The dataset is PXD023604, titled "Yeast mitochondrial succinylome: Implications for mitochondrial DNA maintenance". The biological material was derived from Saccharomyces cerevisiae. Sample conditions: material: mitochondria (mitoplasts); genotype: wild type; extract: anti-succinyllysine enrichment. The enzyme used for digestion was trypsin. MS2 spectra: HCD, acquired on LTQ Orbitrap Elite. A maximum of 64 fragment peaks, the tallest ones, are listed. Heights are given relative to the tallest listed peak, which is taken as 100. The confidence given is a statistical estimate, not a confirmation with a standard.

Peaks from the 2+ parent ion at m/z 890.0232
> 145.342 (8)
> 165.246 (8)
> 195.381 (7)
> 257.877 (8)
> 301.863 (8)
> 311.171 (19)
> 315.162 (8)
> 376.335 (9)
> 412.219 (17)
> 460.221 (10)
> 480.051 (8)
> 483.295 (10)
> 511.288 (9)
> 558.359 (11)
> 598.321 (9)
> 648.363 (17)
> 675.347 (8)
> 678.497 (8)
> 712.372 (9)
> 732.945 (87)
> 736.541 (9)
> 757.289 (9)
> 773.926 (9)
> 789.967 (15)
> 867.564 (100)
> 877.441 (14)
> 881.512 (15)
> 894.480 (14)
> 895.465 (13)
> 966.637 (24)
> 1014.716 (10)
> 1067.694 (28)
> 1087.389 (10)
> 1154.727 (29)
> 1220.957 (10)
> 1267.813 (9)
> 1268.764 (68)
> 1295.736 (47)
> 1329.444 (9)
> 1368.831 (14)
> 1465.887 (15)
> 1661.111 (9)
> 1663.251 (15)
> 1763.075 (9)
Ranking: {"ISNPVNSTVPIVAQVLK": "almost certain"}
PTMs: none | Molecular formula: C80H139N21O24 | Calculated monoisotopic mass: 1778.0302 Da | Share of listed intensity explained: 62% | Protein match: Malate dehydrogenase, mitochondrial (MDH1, P17505) | Protein's organism: Saccharomyces cerevisiae | Neutral mass: 1778.032 Da
Fragment annotation:
m/z 867.564: y8+
m/z 732.945: y14++
m/z 1268.764: y12+
m/z 1154.727: y11+
m/z 1067.694: y10+
m/z 966.637: y9+
m/z 311.171: internal NPV
m/z 412.219: b4+
m/z 881.512: precursor-NH3++
m/z 789.967: y15++
m/z 894.480: b9-H2O+
m/z 895.465: b9-NH3+
m/z 558.359: y5+
m/z 483.295: a5+
m/z 511.288: b5+
m/z 712.372: b7+
m/z 598.321: internal PVNSTV
m/z 315.162: b3+